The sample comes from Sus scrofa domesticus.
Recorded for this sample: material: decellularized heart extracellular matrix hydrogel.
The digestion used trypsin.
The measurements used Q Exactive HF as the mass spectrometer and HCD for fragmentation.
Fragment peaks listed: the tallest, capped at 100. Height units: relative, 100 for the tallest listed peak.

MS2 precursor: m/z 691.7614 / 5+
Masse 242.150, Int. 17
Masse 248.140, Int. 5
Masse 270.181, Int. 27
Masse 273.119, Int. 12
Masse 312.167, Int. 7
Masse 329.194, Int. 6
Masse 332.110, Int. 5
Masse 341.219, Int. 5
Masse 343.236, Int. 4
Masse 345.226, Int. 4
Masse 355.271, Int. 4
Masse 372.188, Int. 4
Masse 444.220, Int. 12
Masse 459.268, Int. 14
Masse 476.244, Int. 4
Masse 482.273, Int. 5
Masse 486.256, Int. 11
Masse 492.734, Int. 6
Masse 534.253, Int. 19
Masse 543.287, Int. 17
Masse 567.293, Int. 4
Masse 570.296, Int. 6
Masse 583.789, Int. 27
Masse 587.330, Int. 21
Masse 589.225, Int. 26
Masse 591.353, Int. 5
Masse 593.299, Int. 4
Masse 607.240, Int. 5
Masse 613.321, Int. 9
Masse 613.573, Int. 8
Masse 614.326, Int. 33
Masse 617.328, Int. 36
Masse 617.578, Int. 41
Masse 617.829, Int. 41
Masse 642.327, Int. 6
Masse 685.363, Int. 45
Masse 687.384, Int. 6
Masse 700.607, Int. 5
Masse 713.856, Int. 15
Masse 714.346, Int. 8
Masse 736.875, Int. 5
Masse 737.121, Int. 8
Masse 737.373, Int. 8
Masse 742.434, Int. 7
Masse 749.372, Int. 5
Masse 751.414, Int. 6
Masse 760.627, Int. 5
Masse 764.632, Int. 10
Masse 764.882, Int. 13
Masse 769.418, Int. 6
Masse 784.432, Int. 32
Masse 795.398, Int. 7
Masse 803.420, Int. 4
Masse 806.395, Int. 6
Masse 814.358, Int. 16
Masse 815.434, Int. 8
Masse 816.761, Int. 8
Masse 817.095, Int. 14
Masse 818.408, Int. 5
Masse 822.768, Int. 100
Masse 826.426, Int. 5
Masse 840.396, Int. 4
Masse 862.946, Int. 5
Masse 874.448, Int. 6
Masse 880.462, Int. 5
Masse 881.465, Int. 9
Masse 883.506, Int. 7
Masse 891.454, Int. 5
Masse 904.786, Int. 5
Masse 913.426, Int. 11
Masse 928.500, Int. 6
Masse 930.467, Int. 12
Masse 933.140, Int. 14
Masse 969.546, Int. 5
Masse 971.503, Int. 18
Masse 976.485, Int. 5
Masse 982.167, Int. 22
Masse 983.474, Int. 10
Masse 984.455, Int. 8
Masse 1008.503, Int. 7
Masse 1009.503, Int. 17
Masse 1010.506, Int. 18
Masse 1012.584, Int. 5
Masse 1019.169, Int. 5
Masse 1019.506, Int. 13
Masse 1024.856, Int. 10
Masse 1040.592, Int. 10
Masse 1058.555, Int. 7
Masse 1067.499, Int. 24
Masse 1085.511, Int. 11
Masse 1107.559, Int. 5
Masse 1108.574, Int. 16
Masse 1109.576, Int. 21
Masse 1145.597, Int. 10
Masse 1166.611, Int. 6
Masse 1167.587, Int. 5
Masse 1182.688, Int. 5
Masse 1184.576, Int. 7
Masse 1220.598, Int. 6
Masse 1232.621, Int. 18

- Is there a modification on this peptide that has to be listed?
  Yes, specifically carbamidomethylation on H19.

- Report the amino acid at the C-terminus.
  Arginine [R].

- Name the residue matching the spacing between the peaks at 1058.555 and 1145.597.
  The separation is 87.042, consistent with serine (S) at residue mass 87.032.

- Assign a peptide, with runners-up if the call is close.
  VAVIQFSEDPRVEFLLNAH(cam)SSKDEVQNAVR
Certainty: 0.90

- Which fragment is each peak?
  345.226,y3
459.268,y4
587.330,y5
815.434,y7
930.467,y8
1058.555,y9
1145.597,y10
1232.621,y11
713.856,y12++
476.244,y12+++
749.372,y13++
806.395,y14++
862.946,y15++
613.321,y16+++
822.768,y21+++
933.140,y24+++
982.167,y25+++
1024.856,y26+++
270.181,b3
570.296,y5-NH3
913.426,y8-NH3
332.110,int SED
341.219,int VIQ
482.273,int PRVE